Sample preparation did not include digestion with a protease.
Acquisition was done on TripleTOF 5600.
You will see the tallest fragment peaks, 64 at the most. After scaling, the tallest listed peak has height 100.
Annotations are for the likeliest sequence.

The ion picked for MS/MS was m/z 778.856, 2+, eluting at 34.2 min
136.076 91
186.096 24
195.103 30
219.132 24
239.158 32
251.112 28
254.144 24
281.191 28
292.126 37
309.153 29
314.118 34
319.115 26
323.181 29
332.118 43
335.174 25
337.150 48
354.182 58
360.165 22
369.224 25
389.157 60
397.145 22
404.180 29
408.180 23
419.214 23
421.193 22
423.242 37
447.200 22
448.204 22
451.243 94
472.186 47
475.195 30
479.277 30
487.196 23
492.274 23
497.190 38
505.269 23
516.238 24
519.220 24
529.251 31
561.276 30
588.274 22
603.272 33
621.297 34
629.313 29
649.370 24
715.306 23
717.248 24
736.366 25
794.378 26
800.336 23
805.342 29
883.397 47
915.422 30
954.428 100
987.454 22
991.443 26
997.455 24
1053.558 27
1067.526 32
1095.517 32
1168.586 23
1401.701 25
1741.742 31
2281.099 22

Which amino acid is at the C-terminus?
Proline, i.e. P.

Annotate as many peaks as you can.
y4 = 492.274 | y5 +E = 621.297 | y7 +FD = 883.397 | y8 +A = 954.428 | y9 +L = 1067.526 | y10 +T = 1168.586 | b3 +[Acetyl]-ASM = 332.118 | b4 +G = 389.157 | b6 +TL = 603.272 | b3-H2O = 314.118 | b5-H2O = 472.186 | imm. Y = 136.076

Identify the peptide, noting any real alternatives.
{"[Acetyl]-ASMGTLAFDEYGRP": "99%"}

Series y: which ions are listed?
y4, y5, y7, y8, y9 and y10.

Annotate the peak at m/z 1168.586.
m/z 1168.586 is y10: the last 10 residues (TLAFDEYGRP), charge 1+.

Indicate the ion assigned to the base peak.
m/z: 954.428 | Ion: y8 | Description: the last 8 residues (AFDEYGRP), charge 1+

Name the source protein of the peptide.
T-complex protein 1 subunit epsilon (CCT5, P48643), residues 2 to 15.